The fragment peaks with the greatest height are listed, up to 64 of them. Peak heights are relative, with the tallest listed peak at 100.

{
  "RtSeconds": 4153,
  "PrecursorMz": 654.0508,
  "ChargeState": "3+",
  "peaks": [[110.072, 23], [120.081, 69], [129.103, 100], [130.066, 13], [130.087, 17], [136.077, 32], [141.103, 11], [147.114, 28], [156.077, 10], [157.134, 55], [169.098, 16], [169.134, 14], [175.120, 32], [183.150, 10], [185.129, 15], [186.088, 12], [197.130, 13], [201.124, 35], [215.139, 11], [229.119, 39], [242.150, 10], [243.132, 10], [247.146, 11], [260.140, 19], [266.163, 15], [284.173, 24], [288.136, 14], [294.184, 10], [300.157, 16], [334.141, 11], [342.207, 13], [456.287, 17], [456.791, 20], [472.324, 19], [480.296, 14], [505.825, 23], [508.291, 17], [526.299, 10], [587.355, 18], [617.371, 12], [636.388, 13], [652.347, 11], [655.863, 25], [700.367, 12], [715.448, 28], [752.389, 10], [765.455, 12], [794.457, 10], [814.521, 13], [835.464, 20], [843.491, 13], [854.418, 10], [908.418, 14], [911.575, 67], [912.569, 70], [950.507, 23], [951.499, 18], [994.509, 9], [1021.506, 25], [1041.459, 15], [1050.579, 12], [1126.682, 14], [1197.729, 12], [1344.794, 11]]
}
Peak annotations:
  175.12 y1 +R
  472.32 y4 +ILA
  587.36 y5 +D
  294.18 y5²⁺
  715.45 y6 +K
  814.52 y7 +V
  911.58 y8 +P
  456.29 y8²⁺
  505.83 y9²⁺ +V
  617.37 b5
  835.46 b7 +FA
  950.51 b8 +D
  334.14 FAD internal
  342.21 VEL internal
  120.08 imm(F)
  456.79 y8²⁺ 13C
Peptide matches:
1) KFVELFADVPVKDILAR | 99%
Mods: none
Molecular formula: C93H150N22O24
Monoisotopic mass: 1959.1193 Da
Mass error: +5.7 ppm
Intensity explained: 30%
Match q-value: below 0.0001
Measured neutral mass: 1959.131 Da
Order taken from the database: K1-L5, F6-A7, I14-A16

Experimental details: Material from Saccharomyces cerevisiae was analysed. Sample details: material: mitochondria; genotype: wild type; method: Orbitrap Exploris 480, DDA positive mode. The digesting enzyme was trypsin. Method used for fragmentation: HCD.